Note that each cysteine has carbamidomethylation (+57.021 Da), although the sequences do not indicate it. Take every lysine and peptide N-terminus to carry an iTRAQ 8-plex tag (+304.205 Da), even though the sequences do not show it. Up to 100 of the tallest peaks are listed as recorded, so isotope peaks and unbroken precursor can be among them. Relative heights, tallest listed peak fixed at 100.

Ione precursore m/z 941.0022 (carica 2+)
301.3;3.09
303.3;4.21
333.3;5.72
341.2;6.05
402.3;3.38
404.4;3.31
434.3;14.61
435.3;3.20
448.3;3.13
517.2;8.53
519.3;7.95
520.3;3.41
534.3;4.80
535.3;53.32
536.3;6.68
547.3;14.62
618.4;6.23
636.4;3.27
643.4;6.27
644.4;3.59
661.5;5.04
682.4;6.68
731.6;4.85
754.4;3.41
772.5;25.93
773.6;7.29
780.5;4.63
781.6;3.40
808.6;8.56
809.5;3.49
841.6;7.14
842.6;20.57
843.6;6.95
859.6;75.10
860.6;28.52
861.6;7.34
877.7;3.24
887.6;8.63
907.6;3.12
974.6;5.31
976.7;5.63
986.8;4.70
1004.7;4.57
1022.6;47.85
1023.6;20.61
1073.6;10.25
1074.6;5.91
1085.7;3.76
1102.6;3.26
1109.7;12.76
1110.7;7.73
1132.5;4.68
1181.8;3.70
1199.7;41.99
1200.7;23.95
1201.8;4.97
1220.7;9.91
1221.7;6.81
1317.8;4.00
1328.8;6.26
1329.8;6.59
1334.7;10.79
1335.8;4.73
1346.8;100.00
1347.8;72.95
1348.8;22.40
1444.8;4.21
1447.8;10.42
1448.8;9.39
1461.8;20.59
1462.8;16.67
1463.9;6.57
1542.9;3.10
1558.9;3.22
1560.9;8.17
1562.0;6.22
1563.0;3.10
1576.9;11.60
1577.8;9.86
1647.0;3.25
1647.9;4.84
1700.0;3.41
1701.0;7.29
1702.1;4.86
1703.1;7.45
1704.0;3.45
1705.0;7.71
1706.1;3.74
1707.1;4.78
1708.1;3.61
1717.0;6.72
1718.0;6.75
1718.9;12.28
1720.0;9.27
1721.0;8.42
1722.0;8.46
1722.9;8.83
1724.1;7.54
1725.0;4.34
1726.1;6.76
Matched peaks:
m/z 772.5: y6+
m/z 887.6: y7+
m/z 1073.6: y9+
m/z 1220.7: y10+
m/z 1334.7: y11+
m/z 1447.8: y12+
m/z 434.3: b1+
m/z 547.3: b2+
m/z 661.5: b3+
m/z 808.6: b4+
m/z 1109.7: b7+
m/z 1707.1: b12+
m/z 754.4: y6-H2O+
m/z 1317.8: y11-NH3+
m/z 877.7: b5-H2O+
m/z 976.7: b6-H2O+
m/z 1576.9: b11-NH3+
m/z 780.5: a4+
m/z 435.3: b1+ isotope
m/z 773.6: y6+ isotope
m/z 809.5: b4+ isotope
m/z 1074.6: y9+ isotope
m/z 1110.7: b7+ isotope
m/z 1335.8: y11+ isotope
m/z 1577.8: b11-NH3+ isotope
m/z 1708.1: b12+ isotope
Hits:
1. ELNFSVDEINQIR (fairly high, 90%)
Mods: only the fixed ones
Molecular formula: C75[13C]7H133N22[15N]O27
Calculated mass: 1879.9946 Da
Matched intensity: 19%
Backbone bonds with an ion: 7 of 12

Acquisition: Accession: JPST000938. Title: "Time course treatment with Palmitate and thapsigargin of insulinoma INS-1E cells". Sampled organism(s): Rattus rattus. The sample: material: INS-1E insulinoma cells; strain: INS-1E. Proteolysis: trypsin. Instrument used: LTQ Orbitrap Velos. Fragmentation used: CID. MS2 resolution: low (0.5 m/z tolerance).